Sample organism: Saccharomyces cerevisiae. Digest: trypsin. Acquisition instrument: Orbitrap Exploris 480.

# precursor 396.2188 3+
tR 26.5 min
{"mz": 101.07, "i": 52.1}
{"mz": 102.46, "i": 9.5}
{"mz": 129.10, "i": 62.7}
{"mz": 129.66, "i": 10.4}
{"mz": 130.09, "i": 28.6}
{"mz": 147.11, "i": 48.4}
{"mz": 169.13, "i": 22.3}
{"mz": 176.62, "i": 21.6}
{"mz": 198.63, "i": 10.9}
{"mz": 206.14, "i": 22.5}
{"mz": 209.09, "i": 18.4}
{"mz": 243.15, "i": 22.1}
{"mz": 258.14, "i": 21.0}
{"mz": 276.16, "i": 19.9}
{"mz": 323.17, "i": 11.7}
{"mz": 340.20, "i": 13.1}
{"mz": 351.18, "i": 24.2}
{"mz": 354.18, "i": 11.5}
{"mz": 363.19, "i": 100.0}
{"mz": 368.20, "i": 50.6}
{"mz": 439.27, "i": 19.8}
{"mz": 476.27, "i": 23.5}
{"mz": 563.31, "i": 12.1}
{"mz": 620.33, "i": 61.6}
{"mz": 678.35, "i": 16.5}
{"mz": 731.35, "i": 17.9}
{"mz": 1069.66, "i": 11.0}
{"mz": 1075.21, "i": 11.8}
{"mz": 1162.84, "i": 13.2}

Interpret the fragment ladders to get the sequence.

Charge 3+ and m/z 396.2188 put the neutral mass of the precursor at 1185.635 Da.

y series (read from the C-terminus; start 19.018, water plus a proton):
y1 147.11: +128.09 = K
y2 276.16: +129.05 = E
y3 363.19: +87.03 = S
y4 476.27: +113.08 = L/I
y5 563.31: +87.04 = S
y6 620.33: +57.02 = G
The gap from the last y ion to the whole peptide (MH+) is 566.31, which corresponds to residues not identified by this step

Reading the b ions from the N-terminus, with a proton (1.007) as the start:
b2 243.15: +242.14 = possibly E + L/I, or K + N (order not shown)
b3 340.20: +97.05 = P
b4 439.27: +99.07 = V

b 439.27 plus y 620.33 differs from the neutral mass plus two protons by 128.05 = Q

Sequence with mass gaps: <gap 242.14>PVQGSLSEK. I and L are not distinguished.

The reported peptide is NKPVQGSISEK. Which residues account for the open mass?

Gap 242.14 -> NK (242.138)
Peptide mass: 1185.635 Da (calculated).

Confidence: 0.99
Labelled peaks: 101.07 (Imm-Q) | 129.10 (y1-H2O) | 130.09 (y1-NH3) | 147.11 (y1) | 243.15 (b2) | 258.14 (y2-H2O) | 276.16 (y2) | 323.17 (b3-NH3) | 340.20 (b3) | 363.19 (y3) | 439.27 (b4) | 476.27 (y4) | 563.31 (y5) | 620.33 (y6) | 731.35 (y7-NH3)